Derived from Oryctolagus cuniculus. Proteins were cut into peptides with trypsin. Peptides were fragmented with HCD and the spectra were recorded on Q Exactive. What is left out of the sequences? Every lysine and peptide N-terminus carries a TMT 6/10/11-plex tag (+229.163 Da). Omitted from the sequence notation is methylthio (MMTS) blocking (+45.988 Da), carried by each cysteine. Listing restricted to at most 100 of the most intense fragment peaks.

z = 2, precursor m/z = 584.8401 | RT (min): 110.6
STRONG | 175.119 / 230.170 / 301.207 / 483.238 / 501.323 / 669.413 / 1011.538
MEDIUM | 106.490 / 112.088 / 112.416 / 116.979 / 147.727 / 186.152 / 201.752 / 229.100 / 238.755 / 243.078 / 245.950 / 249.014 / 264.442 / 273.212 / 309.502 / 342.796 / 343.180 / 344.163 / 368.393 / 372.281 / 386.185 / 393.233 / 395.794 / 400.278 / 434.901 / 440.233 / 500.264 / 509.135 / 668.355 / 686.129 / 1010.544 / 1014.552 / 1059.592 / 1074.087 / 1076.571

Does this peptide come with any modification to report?
No modifications to list.

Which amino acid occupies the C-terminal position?
R, that is, arginine.

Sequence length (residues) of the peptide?
It has 9 residues.

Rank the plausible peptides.
AVTPAPPMR
Match confidence: 95%

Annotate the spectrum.
Imm-R-NH3 (112.09) | y1 (175.12) | internal PM (229.10) | intact tag (230.17) | a1 (273.21) | b1 (301.21) | a2 (372.28) | y3-NH3 (386.19) | b2 (400.28) | y4-NH3 (483.24) | y4 (500.26) | b3 (501.32) | y6 (668.36) | b5 (669.41)

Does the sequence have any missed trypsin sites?
Missed cleavages: none.

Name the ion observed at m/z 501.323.
m/z 501.323, ion b3, the first 3 residues (AVT), charge 1+.

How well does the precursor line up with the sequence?
That is an error of +1.7 ppm, since the calculated m/z is 584.8391.

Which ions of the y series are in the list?
y1, y4 and y6.